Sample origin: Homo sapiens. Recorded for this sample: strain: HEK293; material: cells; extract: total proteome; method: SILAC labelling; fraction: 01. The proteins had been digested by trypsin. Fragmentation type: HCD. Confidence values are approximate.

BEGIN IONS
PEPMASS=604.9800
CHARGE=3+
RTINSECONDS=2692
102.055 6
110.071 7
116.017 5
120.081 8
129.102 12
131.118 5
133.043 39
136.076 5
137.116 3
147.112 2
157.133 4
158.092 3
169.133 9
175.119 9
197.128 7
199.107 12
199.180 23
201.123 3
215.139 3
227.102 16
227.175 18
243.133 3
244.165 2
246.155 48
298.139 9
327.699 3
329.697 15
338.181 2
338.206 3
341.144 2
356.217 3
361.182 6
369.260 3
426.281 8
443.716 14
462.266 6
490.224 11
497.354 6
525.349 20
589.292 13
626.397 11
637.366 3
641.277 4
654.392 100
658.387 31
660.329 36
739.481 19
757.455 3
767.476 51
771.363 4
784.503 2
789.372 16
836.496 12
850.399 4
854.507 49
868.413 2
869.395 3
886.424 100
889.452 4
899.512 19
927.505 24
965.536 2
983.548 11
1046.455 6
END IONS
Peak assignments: 175.12 -> y1, 246.16 -> y2, 361.18 -> y3, 490.22 -> y4, 589.29 -> y5, 660.33 -> y6, 789.37 -> y7, 886.42 -> y8, 443.72 -> y8 2+, 1046.46 -> y9, 369.26 -> b3, 426.28 -> b4, 525.35 -> b5, 654.39 -> b6, 327.70 -> b6 2+, 767.48 -> b7, 927.51 -> b8, 158.09 -> y1-NH3, 771.36 -> y7-H2O, 868.41 -> y8-H2O, 869.40 -> y8-NH3, 120.08 -> b2-NH3 2+, 637.37 -> b6-NH3, 497.35 -> a5, 626.40 -> a6, 739.48 -> a7, 899.51 -> a8, 199.11 -> int. PE-CO, 215.14 -> int. EL-CO, 227.10 -> int. PE, 243.13 -> int. EL, 298.14 -> int. PEA, 641.28 -> int. PEAVED, 102.06 -> imm E, 133.04 -> imm C(cam)
Possible sequences:
* RVIGVELC[Carbamidomethyl]PEAVEDAR: near certain
Modified residues: carbamidomethylation on C8
Chemical formula: C76H129N23O26S
Mass error: -1.0 ppm
Backbone bonds with an ion: 13 of 15
Protein match: tRNA (uracil-5-)-methyltransferase homolog A (TRMT2A, Q8IZ69)
Measured neutral mass: 1811.918 Da